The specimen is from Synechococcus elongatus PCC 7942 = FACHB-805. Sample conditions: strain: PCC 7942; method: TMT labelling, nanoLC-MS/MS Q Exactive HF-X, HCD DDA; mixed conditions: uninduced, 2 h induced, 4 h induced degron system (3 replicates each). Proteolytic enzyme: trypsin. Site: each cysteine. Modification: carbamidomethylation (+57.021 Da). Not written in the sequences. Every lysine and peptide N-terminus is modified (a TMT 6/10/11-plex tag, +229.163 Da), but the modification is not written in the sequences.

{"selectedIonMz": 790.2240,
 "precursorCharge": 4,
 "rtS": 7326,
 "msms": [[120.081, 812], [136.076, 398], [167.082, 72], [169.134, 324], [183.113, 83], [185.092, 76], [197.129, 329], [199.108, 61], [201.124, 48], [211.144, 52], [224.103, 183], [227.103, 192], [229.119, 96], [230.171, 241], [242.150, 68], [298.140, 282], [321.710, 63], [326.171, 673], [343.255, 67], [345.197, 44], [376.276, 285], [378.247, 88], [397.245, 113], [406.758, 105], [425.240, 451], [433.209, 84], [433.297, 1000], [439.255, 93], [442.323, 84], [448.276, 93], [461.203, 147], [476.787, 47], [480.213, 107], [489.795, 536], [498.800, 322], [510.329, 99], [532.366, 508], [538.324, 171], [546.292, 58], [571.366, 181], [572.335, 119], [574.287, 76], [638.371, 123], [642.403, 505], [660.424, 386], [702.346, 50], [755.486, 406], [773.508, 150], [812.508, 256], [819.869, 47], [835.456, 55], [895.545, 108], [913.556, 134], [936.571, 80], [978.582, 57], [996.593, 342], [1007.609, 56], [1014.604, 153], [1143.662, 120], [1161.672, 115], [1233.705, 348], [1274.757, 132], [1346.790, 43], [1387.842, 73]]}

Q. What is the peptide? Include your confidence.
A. {"LVEALGTTFLLPVEVLPEAYIQVGK": "99%"}

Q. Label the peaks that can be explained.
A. 376.28 (y1) | 433.30 (y2) | 532.37 (y3) | 660.42 (y4) | 773.51 (y5) | 936.57 (y6) | 1007.61 (y7) | 1233.71 (y9) | 1346.79 (y10) | 343.26 (b1) | 442.32 (b2) | 571.37 (b3) | 642.40 (b4) | 755.49 (b5) | 812.51 (b6) | 913.56 (b7) | 1014.60 (b8) | 1161.67 (b9) | 1274.76 (b10) | 1387.84 (b11) | 895.55 (b7-H2O) | 996.59 (b8-H2O) | 1143.66 (b9-H2O) | 169.13 (internal PV-CO) | 197.13 (internal PV) | 199.11 (internal PE-CO) | 201.12 (internal VE-CO) | 211.14 (internal LP) | 227.10 (internal PE) | 229.12 (internal VE) | 242.15 (internal IQ) | 298.14 (internal PEA) | 326.17 (internal PVE) | 425.24 (internal PVEV) | 439.26 (internal LPVE) | 461.20 (internal PEAY) | 538.32 (internal PVEVL) | 574.29 (internal PEAYI) | 702.35 (internal PEAYIQ) | 120.08 (immonium F) | 136.08 (immonium Y) | 230.17 (whole tag)

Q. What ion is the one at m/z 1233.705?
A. Assignment for m/z 1233.705: y9, i.e. the last 9 residues (PEAYIQVGK), charge 1+.